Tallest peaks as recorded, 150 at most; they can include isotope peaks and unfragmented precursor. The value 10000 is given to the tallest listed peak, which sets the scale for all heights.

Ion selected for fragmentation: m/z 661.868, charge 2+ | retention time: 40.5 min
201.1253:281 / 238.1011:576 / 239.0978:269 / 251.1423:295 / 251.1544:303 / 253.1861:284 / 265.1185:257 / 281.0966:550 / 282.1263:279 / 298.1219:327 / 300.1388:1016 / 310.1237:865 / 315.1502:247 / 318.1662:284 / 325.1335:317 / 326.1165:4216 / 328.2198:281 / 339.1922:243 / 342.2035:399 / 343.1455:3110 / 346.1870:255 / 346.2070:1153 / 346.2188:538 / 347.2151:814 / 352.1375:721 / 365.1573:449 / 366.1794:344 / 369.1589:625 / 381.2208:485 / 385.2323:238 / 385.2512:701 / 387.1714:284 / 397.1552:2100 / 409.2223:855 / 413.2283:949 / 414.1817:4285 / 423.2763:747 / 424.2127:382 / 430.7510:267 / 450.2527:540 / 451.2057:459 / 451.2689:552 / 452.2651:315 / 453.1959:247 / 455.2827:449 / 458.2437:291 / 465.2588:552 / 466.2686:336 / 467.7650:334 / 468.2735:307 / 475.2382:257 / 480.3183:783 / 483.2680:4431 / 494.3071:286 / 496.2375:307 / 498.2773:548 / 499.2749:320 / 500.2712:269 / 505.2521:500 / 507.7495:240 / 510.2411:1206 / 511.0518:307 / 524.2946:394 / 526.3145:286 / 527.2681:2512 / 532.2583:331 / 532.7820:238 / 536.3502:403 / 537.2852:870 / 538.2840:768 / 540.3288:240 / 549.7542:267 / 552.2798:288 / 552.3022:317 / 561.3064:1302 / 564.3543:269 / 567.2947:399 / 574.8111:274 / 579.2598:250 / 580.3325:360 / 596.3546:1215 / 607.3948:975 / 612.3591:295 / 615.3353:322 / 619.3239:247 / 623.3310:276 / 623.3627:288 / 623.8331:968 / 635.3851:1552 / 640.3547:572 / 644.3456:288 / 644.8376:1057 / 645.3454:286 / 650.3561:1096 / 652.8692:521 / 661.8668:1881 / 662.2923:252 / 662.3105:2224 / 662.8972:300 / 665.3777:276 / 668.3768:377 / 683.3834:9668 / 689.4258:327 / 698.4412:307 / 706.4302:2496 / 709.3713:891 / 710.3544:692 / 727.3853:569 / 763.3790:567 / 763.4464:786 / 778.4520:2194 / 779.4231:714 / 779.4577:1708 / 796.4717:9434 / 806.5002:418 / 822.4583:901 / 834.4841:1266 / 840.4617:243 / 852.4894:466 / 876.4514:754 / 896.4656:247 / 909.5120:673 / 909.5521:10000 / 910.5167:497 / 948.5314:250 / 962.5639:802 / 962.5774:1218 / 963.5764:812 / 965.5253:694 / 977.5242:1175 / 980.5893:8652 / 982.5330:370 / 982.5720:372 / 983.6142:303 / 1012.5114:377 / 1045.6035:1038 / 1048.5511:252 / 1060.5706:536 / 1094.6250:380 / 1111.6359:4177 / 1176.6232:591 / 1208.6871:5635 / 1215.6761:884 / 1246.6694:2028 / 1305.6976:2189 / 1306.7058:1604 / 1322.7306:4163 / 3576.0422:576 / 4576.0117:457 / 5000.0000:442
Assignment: NPMAIISLHAQK (prob. 99%)
Mods: none; Molecular formula: C58H99N17O16S; Monoisotopic mass: 1321.7176 Da; Explained intensity: 62%; Bonds covered: 11 of 11; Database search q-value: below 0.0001; Observed mass: 1321.721 Da
Interpreted peaks: 909.5521 y8+, 683.3834 y6+, 796.4717 y7+, 980.5893 y9+, 1208.6871 y11+, 483.2680 y4+, 414.1817 b4+, 326.1165 b3-NH3+, 1111.6359 y10+, 1322.7306 prec+, 343.1455 b3+, 527.2681 b5+, 778.4520 y7-H2O+, 397.1552 b4-NH3+, 661.8668 prec++, 779.4577 y7-H2O+ isotope, 962.5774 y9-H2O+, 596.3546 y5+, 510.2411 b5-NH3+, 977.5242 b9+, 346.2070 y3+, 300.1388 int. PMA, 822.4583 b8-H2O+, 709.3713 b7-H2O+, 409.2223 int. SLHA, 963.5764 y9-H2O+ isotope, 710.3544 b7-NH3+, 1176.6232 b11+, 640.3547 b6+, 727.3853 b7+, 451.2689 int. ISLH, 465.2588 y4-H2O+, 652.8692 prec-H2O++, 455.2827 y8++, 499.2749 a5+, 325.1335 b3-H2O+, 612.3591 a6+, 201.1253 int. IS, 623.3310 b6-NH3+, 665.3777 y6-H2O+, 1048.5511 b10+, 315.1502 a3+, 840.4617 b8+

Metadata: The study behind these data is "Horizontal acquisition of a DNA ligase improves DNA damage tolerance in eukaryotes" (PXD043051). Species sampled: Adineta vaga. Sample conditions: material: whole animal soluble protein extract. The digesting enzyme was trypsin. Instrument: timsTOF Pro.